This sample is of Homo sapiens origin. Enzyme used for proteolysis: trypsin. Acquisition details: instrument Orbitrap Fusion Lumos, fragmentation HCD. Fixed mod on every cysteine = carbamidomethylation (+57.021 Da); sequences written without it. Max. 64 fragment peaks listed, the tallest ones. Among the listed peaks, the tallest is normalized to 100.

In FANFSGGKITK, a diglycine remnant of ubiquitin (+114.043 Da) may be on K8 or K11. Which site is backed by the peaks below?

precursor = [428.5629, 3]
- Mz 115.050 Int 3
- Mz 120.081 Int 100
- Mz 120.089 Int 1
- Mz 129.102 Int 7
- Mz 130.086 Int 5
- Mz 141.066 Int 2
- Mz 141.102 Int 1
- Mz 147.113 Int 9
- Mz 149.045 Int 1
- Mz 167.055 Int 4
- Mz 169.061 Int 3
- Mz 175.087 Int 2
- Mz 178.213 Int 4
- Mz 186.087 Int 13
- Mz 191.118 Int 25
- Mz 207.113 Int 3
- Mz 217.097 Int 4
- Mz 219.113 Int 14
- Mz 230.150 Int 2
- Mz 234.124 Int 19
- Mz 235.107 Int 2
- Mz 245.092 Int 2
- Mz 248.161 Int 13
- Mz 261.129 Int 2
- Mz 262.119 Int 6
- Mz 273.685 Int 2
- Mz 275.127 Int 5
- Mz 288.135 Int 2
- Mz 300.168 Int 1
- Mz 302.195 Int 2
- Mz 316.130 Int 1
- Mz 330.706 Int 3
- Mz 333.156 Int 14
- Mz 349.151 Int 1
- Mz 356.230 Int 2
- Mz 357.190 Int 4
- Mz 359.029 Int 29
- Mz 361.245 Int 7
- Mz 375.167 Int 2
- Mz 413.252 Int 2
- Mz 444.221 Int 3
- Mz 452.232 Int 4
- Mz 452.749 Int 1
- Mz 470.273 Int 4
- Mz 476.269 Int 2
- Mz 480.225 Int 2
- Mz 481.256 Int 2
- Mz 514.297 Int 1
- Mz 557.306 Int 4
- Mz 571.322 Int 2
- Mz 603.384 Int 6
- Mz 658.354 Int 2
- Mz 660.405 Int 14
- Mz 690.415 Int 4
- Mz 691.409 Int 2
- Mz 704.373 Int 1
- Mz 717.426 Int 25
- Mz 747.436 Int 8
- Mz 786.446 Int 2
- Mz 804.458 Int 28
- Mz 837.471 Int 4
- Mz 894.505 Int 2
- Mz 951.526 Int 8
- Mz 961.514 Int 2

Evidence: y1 at 147.113, y2 at 248.161 and y3 at 361.245. Fits K8. Does not fit K11. K8 is the site: FANFSGGK[GG]ITK.

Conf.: 99%
Fragment ions: internal GG at 115.050 | immonium F at 120.081 | y1-H2O at 129.102 | y1-NH3 at 130.086 | y1 at 147.113 | internal AN at 186.087 | a2 at 191.118 | internal FS-CO at 207.113 | internal FS-H2O at 217.097 | b2 at 219.113 | y2-H2O at 230.150 | internal NF-CO at 234.124 | internal FS at 235.107 | y2 at 248.161 | internal NF at 262.119 | internal GK[GG] at 300.168 | y4 2+ at 302.195 | b3-NH3 at 316.130 | y5 2+ at 330.706 | b3 at 333.156 | internal NFS at 349.151 | internal K[GG]I at 356.230 | internal GGK[GG] at 357.190 | y3 at 361.245 | internal GK[GG]I at 413.252 | internal SGGK[GG] at 444.221 | a4 at 452.232 | internal GGK[GG]I at 470.273 | y8 2+ at 476.269 | b4 at 480.225 | internal GK[GG]IT at 514.297 | y4 at 603.384 | y5 at 660.405 | y6 at 717.426 | y7-H2O at 786.446 | y7 at 804.458 | y8 at 951.526